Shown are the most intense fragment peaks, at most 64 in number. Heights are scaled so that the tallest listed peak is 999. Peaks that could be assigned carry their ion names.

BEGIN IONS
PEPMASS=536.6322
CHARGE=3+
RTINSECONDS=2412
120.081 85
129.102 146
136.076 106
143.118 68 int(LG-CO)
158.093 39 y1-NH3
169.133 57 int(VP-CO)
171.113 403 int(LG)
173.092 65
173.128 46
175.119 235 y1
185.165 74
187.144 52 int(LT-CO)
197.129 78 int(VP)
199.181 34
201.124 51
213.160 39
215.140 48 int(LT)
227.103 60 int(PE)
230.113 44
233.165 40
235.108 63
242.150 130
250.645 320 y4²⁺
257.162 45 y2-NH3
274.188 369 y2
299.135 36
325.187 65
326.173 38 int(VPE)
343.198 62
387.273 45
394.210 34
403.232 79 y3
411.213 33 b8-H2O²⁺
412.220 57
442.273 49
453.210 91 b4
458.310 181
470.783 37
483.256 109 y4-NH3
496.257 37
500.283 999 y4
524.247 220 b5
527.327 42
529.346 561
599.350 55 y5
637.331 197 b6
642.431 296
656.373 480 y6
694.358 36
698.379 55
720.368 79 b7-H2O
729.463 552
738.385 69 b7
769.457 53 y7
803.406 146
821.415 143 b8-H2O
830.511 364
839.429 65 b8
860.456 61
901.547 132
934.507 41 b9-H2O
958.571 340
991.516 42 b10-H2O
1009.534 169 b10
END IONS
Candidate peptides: {"SDIHALTTLGVPEVR": "99%"}
Modifications: none
Calculated monoisotopic mass: 1606.8679 Da
Precursor mass error: +4.3 ppm
Matched intensity: 54%
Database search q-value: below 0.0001
Neutral mass: 1606.875 Da

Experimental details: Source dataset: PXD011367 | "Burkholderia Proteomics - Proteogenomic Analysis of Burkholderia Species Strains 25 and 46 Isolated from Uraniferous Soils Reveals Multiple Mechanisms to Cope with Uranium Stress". The specimen is from Burkholderia sp. H5.7(2011). Sample conditions: strain: SRS-46; genome: SAMN08567954; material: cells; treatment: uranyl nitrate; dose: 1000 µM uranium; time: 1 day; medium: 4 M medium with 0.04% yeast extract. Digestion protease: trypsin. Mass spectrometer: Q Exactive.